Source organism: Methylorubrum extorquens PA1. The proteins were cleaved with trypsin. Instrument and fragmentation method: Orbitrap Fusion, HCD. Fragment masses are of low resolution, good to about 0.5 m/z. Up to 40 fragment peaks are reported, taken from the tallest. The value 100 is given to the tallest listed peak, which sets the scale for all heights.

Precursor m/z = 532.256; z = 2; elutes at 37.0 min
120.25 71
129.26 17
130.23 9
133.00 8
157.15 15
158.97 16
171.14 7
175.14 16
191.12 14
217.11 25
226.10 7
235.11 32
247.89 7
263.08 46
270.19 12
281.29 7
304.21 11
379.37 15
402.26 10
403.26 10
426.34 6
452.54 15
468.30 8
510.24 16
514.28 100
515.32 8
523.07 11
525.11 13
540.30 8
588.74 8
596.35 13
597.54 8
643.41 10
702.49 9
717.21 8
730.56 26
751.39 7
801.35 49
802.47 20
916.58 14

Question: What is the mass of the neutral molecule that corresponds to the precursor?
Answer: Computed: 1062.497 Da. Method: (m/z − 1.00728) × 2.

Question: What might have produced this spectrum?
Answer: FDASEPIER
Confidence: 99%
Close rivals: n/a

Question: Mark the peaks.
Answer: [(514.28, "y4"), (801.35, "y7"), (263.08, "b2"), (235.11, "a2"), (802.47, "y7 13C"), (175.14, "y1"), (157.15, "y1-H2O"), (916.58, "y8"), (304.21, "y2"), (643.41, "y5"), (515.32, "y4 13C")]

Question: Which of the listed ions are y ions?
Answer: y1, y2, y4, y5, y7 and y8.